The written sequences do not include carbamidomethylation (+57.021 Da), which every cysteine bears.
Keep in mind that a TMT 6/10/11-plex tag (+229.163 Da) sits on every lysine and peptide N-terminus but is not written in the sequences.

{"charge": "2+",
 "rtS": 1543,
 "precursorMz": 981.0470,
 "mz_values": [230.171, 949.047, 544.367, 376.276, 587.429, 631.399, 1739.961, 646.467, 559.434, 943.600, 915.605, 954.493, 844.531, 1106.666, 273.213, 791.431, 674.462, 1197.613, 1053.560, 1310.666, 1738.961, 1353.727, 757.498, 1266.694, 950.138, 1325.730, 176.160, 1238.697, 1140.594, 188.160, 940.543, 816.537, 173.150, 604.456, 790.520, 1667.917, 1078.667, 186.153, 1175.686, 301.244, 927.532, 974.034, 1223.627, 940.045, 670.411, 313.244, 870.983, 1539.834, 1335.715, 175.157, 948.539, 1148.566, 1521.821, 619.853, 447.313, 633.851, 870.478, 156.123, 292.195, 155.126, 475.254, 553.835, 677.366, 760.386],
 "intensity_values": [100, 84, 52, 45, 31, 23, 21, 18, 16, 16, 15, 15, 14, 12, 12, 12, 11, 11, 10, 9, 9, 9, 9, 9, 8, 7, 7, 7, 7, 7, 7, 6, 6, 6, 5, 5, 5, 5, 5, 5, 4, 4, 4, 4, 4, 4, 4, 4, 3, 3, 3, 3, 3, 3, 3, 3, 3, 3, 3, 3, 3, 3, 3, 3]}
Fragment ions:
230.171: cleaved tag
376.276: y1
447.313: y2
544.367: y3
559.434: a1
587.429: b1
631.399: y4
646.467: a2
674.462: b2
757.498: b3-CH4SO
791.431: y5
844.531: b4-CH4SO
943.600: b5-CH4SO
949.047: precursor-CH4SO(2+)
954.493: y6
1053.560: y7
1106.666: b6-CH4SO
1140.594: y8
1223.627: y9-CH4SO
1266.694: b7-CH4SO
1310.666: y10-CH4SO
1353.727: b8-CH4SO
1521.821: b10-CH4SO
Peptide: KSM(+15.99)SVYCSPAK - 0.99
Monoisotopic mass: 1960.0730 Da; Matched intensity: 70%; Backbone bonds with an ion: 10 of 10; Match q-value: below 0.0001; Precursor neutral mass: 1960.079 Da; Residues whose order the peaks leave open: none

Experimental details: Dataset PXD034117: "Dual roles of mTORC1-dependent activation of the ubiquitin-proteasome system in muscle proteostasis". Sample source (organism): Mus musculus. Experimental condition: material: skeletal muscle. Cleaved with trypsin. Measurements were performed with Q Exactive HF as the instrument.